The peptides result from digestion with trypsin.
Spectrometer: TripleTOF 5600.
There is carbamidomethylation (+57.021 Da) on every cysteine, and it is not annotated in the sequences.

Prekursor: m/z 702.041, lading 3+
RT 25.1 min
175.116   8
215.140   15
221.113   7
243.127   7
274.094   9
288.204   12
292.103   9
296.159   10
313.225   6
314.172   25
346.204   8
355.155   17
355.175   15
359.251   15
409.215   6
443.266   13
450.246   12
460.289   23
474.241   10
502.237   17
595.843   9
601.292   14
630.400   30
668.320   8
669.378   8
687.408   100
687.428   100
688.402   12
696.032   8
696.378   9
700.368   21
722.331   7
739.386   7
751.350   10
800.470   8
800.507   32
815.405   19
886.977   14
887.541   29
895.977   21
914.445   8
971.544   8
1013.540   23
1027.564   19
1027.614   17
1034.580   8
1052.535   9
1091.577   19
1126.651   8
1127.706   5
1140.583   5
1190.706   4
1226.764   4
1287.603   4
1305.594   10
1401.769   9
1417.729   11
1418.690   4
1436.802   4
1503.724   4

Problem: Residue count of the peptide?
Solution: It has 21 residues.

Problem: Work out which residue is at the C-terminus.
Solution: Arginine, R.

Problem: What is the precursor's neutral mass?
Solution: 2103.101 Da, from (m/z − 1.00728) × 3.

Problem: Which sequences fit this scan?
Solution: ELAPGAEFVVGM[Oxidation]SLGGLTAIR - 99%

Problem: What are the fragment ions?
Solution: 175.116: y1; 288.204: y2; 460.289: y4; 630.400: y6; 687.408: y7; 800.507: y8; 887.541: y9; 1034.580: y10; 1091.577: y11; 595.843: y12^2; 1436.802: y14; 895.977: y18^2; 314.172: b3; 668.320: b7; 815.405: b8; 914.445: b9; 1013.540: b10; 1417.729: b14; 443.266: y4-17; 886.977: y18-18^2; 296.159: b3-18; 450.246: b5-18; 1052.535: b11-18; 215.140: a2; 696.032: precursor-18^3; 696.378: precursor-17^3

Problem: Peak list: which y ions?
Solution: y1, y2, y4, y6, y7, y8, y9, y10, y11, y12, y14 and y18.

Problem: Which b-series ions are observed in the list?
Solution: b3, b7, b8, b9, b10 and b14.